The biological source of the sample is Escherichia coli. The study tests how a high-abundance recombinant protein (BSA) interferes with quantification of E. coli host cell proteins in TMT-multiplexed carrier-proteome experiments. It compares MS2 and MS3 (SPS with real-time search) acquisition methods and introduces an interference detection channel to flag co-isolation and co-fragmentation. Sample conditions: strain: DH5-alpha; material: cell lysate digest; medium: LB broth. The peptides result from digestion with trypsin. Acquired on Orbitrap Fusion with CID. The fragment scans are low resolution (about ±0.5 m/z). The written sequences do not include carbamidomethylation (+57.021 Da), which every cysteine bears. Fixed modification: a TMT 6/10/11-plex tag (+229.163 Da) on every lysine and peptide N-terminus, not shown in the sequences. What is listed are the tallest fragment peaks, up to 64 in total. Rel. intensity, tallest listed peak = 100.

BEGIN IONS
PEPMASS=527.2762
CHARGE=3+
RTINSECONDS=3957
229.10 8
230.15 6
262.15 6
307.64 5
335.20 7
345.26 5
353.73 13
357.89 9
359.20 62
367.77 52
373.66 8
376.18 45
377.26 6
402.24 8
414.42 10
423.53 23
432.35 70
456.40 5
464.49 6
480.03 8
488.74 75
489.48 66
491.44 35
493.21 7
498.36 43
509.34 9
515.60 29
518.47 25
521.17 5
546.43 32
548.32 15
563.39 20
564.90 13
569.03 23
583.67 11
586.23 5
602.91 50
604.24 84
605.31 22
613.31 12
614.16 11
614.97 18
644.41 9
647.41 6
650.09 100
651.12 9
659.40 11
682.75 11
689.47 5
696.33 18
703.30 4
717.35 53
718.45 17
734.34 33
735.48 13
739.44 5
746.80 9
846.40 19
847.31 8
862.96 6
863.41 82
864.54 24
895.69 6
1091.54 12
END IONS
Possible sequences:
#1 FNGWELDINSR (prob. 99%)
Formula: C68[13C]4H107N18[15N]O21
Cleavages seen: 9 of 10
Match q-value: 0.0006
Protein's organism: Escherichia coli
Observed mass: 1578.807 Da
Order not shown by the fragments: N2-G3
Fragment annotation: y5 = 604.24, b5 = 863.41, b6++ = 488.74, b5++ = 432.35, y6++ = 359.20, y6 = 717.35, b8++ = 602.91, y3 = 376.18, b4 = 734.34, b7++ = 546.43, b5 13C = 864.54, y5 13C = 605.31, y7 = 846.40, y6 13C = 718.45, b3 = 548.32, b4 13C = 735.48, b7 = 1091.54, y7 13C = 847.31, y2 = 262.15, b1 = 377.26, y5-H2O = 586.23, b10++ = 703.30